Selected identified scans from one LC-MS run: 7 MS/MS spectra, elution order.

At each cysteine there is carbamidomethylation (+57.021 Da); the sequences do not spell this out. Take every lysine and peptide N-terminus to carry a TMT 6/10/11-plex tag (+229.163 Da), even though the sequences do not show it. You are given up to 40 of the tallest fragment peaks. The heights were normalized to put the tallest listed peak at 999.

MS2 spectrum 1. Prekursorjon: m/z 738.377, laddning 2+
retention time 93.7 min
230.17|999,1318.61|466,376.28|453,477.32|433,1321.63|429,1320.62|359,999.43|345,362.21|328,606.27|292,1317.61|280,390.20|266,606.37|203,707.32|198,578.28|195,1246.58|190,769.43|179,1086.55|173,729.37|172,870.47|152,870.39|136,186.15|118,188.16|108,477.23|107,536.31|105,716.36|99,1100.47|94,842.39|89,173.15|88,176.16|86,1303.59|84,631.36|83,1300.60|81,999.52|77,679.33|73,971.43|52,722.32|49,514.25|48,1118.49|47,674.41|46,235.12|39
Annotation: 376.28 y1 +K, 477.32 y2 +T, 606.37 y3 +E, 769.43 y4 +Y, 870.47 y5 +T, 999.52 y6 +E, 1086.55 y7 +S, 390.20 b1 +C, 477.23 b2 +S, 606.27 b3 +E, 707.32 b4 +T, 870.39 b5 +Y, 999.43 b6 +E, 1100.47 b7 +T, 362.21 a1, 578.28 a3, 679.33 a4, 842.39 a5, 971.43 a6, 729.37 precursor-H2O^2+, 230.17 whole tag
Candidates:
* CSETYETK [firm]
Monoisotopic mass: 1474.7379 Da; Share of listed intensity explained: 64%

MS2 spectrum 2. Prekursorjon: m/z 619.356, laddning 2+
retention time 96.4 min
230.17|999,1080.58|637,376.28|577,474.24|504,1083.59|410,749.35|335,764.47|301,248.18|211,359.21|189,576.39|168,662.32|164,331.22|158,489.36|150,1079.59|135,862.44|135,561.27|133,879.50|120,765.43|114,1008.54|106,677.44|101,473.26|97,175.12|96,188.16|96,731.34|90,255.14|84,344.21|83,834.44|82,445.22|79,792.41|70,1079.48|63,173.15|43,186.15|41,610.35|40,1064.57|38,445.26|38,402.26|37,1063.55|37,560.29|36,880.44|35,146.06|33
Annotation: 376.28 y1 +K, 489.36 y2 +I, 576.39 y3 +S, 677.44 y4 +T, 764.47 y5 +S, 879.50 y6 +D, 359.21 b1 +E, 474.24 b2 +D, 561.27 b3 +S, 662.32 b4 +T, 749.35 b5 +S, 862.44 b6 +I, 731.34 b5-H2O, 331.22 a1, 834.44 a6, 610.35 precursor-H2O^2+, 230.17 whole tag
Candidates:
* EDSTSIK [firm]
Monoisotopic mass: 1236.6967 Da; Share of listed intensity explained: 62%; Source protein: Oxidation resistance protein 1 (OXR1, Q8N573)

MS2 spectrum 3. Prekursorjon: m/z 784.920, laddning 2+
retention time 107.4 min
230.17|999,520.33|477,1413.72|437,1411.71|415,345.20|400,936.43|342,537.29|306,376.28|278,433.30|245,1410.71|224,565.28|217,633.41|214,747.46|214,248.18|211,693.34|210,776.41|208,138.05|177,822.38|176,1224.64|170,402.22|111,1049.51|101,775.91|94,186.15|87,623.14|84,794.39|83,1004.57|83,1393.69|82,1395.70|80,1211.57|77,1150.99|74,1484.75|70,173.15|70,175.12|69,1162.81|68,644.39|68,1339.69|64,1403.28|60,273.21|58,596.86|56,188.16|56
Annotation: 376.28 y1 +K, 433.30 y2 +G, 520.33 y3 +S, 633.41 y4 +I, 747.46 y5 +N, 1224.64 y9, 345.20 b1 +D, 402.22 b2 +G, 565.28 b3 +Y, 693.34 b4 +Q, 822.38 b5 +E, 936.43 b6 +N, 1049.51 b7 +I, 537.29 a3, 794.39 a5, 775.91 precursor-H2O^2+, 776.41 precursor-NH3^2+, 230.17 whole tag
Candidates:
* DGYQENISGK [firm]
Monoisotopic mass: 1567.8248 Da; Share of listed intensity explained: 64%; Source protein: Sciellin (SCEL, O95171)

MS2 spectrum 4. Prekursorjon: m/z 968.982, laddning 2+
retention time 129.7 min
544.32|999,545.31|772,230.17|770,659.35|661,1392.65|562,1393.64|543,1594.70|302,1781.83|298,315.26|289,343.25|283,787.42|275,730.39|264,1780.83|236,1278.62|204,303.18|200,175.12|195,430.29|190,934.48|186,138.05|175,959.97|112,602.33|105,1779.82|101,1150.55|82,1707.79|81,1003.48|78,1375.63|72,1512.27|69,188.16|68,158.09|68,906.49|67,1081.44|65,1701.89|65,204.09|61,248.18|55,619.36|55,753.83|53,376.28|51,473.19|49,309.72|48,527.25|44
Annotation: 175.12 y1 +R, 303.18 y3 +AG, 544.32 y5 +IQ, 659.35 y6 +D, 1003.48 y9 +TQD, 1150.55 y10 +F, 1392.65 y13 +GQG, 1594.70 y15 +SD, 343.25 b1 +L, 430.29 b2 +S, 545.31 b3 +D, 602.33 b4 +G, 730.39 b5 +Q, 787.42 b6 +G, 934.48 b7 +F, 1278.62 b10 +TQD, 1393.64 b11 +D, 158.09 y1-NH3, 1375.63 b11-H2O, 315.26 a1, 906.49 a7, 959.97 precursor-H2O^2+, 230.17 whole tag
Candidates:
* LSDGQGFTQDDIQAGR [firm]
Monoisotopic mass: 1935.9489 Da; Share of listed intensity explained: 82%; Source protein: Chondroitin sulfate proteoglycan 4 (CSPG4, Q6UVK1)

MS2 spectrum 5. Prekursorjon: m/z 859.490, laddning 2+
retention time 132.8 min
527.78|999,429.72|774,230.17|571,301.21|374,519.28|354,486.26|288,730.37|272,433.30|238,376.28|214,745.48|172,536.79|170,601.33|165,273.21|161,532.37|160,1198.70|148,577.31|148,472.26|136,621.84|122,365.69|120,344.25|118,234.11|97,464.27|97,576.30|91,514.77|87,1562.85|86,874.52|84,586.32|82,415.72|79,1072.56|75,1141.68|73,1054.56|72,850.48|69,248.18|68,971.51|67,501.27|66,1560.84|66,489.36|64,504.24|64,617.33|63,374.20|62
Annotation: 376.28 y1 +K, 489.36 y2 +L, 504.24 b2 +NC, 617.33 b3 +L, 464.27 y6-H2O^2+, 850.48 precursor-H2O^2+, 230.17 whole tag
Candidates:
* NCLVGENNVLK [good]
Monoisotopic mass: 1716.9598 Da; Share of listed intensity explained: 16%; Source protein: Tyrosine-protein kinase Fer (FER, P16591)

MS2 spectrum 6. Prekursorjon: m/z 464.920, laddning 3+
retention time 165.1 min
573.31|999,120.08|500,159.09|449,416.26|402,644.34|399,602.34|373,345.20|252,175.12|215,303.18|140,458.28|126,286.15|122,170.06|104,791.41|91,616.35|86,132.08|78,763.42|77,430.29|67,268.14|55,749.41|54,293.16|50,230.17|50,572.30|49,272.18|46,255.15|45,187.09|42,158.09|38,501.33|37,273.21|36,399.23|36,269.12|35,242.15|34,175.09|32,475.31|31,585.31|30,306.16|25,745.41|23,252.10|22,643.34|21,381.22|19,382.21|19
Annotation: 175.12 y1 +R, 303.18 y2 +Q, 416.26 y3 +L, 602.34 y4 +W, 749.41 y5 +F, 345.20 b1 +D, 458.28 b2 +I, 573.31 b3 +D, 644.34 b4 +A, 791.41 b5 +F, 158.09 y1-NH3, 286.15 y2-NH3, 399.23 y3-NH3, 585.31 y4-NH3, 293.16 y4-NH3^2+, 430.29 a2, 616.35 a4, 763.42 a5, 242.15 int LQ, 120.08 imm F, 159.09 imm W, 230.17 whole tag
Candidates:
* DIDAFWLQR [firm]
Monoisotopic mass: 1391.7400 Da; Share of listed intensity explained: 86%; Source protein: U5 small nuclear ribonucleoprotein 200 kDa helicase (SNRNP200, O75643)

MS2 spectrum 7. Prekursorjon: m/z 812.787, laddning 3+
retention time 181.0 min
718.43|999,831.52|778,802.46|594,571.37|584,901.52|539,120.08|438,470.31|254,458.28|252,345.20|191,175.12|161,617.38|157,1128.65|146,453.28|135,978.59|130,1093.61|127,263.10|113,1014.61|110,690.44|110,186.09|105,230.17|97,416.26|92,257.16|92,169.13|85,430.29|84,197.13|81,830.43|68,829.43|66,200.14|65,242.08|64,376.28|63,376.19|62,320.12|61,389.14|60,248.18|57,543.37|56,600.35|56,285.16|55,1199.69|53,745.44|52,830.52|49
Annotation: 175.12 y1 +R, 470.31 y4 +PVV, 617.38 y5 +F, 745.44 y6 +Q, 802.46 y7 +G, 901.52 y8 +V, 1014.61 y9 +L, 1128.65 y10 +N, 1199.69 y11 +A, 600.35 y11^2+, 345.20 b1 +D, 458.28 b2 +I, 571.37 b3 +L, 718.43 b4 +F, 831.52 b5 +L, 978.59 b6 +F, 1093.61 b7 +D, 257.16 y2-NH3, 453.28 y4-NH3, 430.29 a2, 543.37 a3, 690.44 a4, 169.13 int PV-CO, 186.09 int AN, 197.13 int PV, 263.10 int FD, 285.16 int VGQ, 320.12 int FDG, 376.19 int LFD, 120.08 imm F, 230.17 whole tag
Candidates:
* DILFLFDGSANLVGQFPVVR [firm]
Monoisotopic mass: 2435.3416 Da; Share of listed intensity explained: 92%; Source protein: Collagen alpha-3(VI) chain (COL6A3, P12111)

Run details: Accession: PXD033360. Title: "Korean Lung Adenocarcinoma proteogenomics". This one is from Homo sapiens. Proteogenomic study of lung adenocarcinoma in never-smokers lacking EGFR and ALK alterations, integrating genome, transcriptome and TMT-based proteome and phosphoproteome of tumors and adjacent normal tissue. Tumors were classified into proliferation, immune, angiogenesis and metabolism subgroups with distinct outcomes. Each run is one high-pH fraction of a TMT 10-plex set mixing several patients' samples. Sample conditions: material: lung tissue; clinical group: never-smoker lung adenocarcinoma without EGFR or ALK alteration; extract: tryptic peptides, high-pH reversed-phase fraction, global proteome; fraction: 23. Digestion of the proteins employed trypsin. Mass spectrometer: Q Exactive. Fragmentation method: HCD.